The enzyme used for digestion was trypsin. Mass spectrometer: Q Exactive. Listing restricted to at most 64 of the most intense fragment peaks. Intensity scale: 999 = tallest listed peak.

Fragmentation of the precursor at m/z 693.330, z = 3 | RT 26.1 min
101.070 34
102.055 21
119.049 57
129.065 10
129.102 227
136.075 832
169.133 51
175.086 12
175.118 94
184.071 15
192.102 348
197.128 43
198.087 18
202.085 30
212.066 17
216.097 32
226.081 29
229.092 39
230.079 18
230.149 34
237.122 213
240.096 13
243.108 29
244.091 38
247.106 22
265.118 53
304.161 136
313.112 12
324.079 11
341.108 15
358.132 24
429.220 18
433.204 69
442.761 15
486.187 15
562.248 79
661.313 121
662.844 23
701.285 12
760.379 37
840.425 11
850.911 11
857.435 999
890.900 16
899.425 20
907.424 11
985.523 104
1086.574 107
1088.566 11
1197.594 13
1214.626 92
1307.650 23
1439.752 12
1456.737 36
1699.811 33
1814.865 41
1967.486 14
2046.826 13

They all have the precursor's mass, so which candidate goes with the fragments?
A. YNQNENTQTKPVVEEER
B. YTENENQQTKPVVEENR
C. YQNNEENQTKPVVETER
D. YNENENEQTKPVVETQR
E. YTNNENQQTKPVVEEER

(E)

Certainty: 99%
Fragment annotation:
101.070: Imm-Q
102.055: Imm-E
136.075: Imm-Y
169.133: int PV-CO
175.118: y1
197.128: int PV
198.087: int TN-H2O
216.097: int TN
226.081: int NE-H2O
229.092: int NN
230.149: int TK
237.122: a2
243.108: int NQ
244.091: int NE
247.106: b2-H2O
265.118: b2
304.161: y2
358.132: int NNE
429.220: y7 2+
433.204: y3
562.248: y4
661.313: y5
662.844: y11-H2O 2+
760.379: y6
857.435: y7
907.424: y15 2+
985.523: y8
1086.574: y9
1197.594: y10-NH3
1214.626: y10
1456.737: y12
1699.811: y14